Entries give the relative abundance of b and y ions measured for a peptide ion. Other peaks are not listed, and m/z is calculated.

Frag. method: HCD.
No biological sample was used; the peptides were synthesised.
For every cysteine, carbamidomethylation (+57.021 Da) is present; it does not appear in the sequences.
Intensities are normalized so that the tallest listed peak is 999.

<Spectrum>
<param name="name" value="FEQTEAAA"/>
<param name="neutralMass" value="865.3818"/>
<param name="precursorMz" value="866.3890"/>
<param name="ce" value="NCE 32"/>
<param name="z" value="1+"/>
<ions>
  <p mz="161.092" y="80" ann="y2"/>
  <p mz="232.129" y="80" ann="y3"/>
  <p mz="277.118" y="999" ann="b2"/>
  <p mz="405.177" y="769" ann="b3"/>
  <p mz="506.225" y="340" ann="b4"/>
  <p mz="635.267" y="170" ann="b5"/>
  <p mz="706.304" y="190" ann="b6"/>
  <p mz="777.341" y="90" ann="b7"/>
</ions>
</Spectrum>

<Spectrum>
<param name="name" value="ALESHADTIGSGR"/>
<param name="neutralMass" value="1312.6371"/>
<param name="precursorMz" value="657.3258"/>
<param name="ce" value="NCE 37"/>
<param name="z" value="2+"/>
<ions>
  <p mz="175.119" y="190" ann="y1"/>
  <p mz="185.128" y="370" ann="b2"/>
  <p mz="314.171" y="40" ann="b3"/>
  <p mz="319.172" y="30" ann="y3"/>
  <p mz="376.194" y="180" ann="y4"/>
  <p mz="457.228" y="300" ann="y9++"/>
  <p mz="489.278" y="100" ann="y5"/>
  <p mz="500.744" y="170" ann="y10++"/>
  <p mz="538.262" y="90" ann="b5"/>
  <p mz="565.265" y="40" ann="y11++"/>
  <p mz="590.326" y="509" ann="y6"/>
  <p mz="705.353" y="500" ann="y7"/>
  <p mz="724.326" y="40" ann="b7"/>
  <p mz="776.390" y="999" ann="y8"/>
  <p mz="913.449" y="290" ann="y9"/>
  <p mz="1000.481" y="300" ann="y10"/>
  <p mz="1129.523" y="190" ann="y11"/>
</ions>
</Spectrum>

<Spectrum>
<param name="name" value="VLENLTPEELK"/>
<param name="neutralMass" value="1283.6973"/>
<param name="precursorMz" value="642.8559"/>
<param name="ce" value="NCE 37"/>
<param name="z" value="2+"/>
<ions>
  <p mz="147.113" y="70" ann="y1"/>
  <p mz="213.160" y="360" ann="b2"/>
  <p mz="260.197" y="120" ann="y2"/>
  <p mz="308.171" y="10" ann="y5++"/>
  <p mz="342.202" y="40" ann="b3"/>
  <p mz="389.239" y="110" ann="y3"/>
  <p mz="456.245" y="30" ann="b4"/>
  <p mz="518.282" y="50" ann="y4"/>
  <p mz="569.329" y="20" ann="b5"/>
  <p mz="615.335" y="999" ann="y5"/>
  <p mz="716.383" y="340" ann="y6"/>
  <p mz="829.467" y="90" ann="y7"/>
  <p mz="943.509" y="150" ann="y8"/>
  <p mz="1072.552" y="160" ann="y9"/>
  <p mz="1185.636" y="20" ann="y10"/>
</ions>
</Spectrum>